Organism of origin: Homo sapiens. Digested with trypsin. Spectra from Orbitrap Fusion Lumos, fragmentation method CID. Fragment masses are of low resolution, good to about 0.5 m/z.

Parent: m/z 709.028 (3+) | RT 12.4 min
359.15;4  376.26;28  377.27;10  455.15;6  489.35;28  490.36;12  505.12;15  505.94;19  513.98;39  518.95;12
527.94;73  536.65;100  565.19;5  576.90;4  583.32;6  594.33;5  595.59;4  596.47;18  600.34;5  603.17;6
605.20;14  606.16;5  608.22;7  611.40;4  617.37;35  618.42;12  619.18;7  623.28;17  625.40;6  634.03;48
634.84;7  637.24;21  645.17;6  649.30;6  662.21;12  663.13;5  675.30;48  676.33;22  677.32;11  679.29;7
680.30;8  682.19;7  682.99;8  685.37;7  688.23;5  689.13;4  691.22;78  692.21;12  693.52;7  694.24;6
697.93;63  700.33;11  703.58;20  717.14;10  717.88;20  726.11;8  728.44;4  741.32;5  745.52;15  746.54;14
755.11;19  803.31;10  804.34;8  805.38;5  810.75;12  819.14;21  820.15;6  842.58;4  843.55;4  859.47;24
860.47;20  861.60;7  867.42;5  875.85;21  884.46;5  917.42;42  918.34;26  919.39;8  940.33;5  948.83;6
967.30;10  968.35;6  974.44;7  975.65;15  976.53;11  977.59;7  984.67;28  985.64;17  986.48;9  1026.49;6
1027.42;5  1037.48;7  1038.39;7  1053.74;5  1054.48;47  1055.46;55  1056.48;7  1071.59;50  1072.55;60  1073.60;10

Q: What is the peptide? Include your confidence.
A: [TMT6plex]-ENSDQNHPDNQQLK[TMT6plex] - 0.99

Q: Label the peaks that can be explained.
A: y1 = 376.26, y2 = 489.35, y3 = 617.37, y4 = 745.52, y5 = 859.47, y6 = 974.44, y7 = 1071.59, y7(2+) = 536.65, b4 = 675.30, b5 = 803.31, b6 = 917.42, b7 = 1054.48, b7(2+) = 527.94, b9(2+) = 634.03, b10(2+) = 691.22, b11(2+) = 755.11, b12(2+) = 819.14, y3-17 = 600.34, y4-17 = 728.44, y1 13C = 377.27, y2 13C = 490.36, y3 13C = 618.42, b4 13C = 676.33, b6 13C = 918.34